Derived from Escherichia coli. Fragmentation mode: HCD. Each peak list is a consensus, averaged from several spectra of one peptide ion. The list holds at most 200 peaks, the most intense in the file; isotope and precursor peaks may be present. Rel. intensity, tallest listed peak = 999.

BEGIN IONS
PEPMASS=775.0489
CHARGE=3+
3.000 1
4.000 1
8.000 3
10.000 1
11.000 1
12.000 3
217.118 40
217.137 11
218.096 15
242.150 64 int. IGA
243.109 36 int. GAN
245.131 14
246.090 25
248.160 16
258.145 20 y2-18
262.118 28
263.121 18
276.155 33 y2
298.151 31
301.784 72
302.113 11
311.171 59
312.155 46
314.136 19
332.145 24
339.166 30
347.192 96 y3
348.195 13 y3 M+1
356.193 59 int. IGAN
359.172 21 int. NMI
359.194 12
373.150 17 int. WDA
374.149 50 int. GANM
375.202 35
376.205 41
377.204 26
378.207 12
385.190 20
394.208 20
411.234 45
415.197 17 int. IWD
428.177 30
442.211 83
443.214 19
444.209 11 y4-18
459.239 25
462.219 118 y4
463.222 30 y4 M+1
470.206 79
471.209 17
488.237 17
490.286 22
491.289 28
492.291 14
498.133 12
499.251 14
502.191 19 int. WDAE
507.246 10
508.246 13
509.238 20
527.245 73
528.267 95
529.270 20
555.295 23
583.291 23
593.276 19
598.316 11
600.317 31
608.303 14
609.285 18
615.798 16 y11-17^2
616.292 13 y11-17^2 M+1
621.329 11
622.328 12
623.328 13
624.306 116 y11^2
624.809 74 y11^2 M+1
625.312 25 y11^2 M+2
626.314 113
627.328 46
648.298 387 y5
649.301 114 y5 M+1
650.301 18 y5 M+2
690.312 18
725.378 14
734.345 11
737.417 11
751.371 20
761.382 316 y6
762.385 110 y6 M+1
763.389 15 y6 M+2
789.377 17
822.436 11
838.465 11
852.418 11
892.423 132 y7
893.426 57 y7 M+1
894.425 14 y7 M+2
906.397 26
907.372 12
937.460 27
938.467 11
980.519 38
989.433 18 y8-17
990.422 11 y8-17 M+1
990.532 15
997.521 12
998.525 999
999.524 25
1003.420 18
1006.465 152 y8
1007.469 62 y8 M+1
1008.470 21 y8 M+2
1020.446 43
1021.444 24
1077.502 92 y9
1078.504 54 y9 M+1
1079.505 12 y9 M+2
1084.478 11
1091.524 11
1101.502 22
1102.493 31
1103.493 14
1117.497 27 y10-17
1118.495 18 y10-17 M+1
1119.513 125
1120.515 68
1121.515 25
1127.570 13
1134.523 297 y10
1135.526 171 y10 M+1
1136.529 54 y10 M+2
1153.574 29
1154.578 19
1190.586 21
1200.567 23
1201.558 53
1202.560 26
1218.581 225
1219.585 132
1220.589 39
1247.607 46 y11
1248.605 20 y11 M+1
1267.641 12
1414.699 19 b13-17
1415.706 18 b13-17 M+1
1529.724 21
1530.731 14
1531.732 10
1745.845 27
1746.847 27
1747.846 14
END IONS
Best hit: NPSFSVKC[+57.0215]RIGANMIWDAEK - 99%
Elemental formula: C101H159N29O30S2 | Intensity explained: 44% | Bonds covered: 10 of 19 | Stretches of unproven order: N1-R9, E19-K20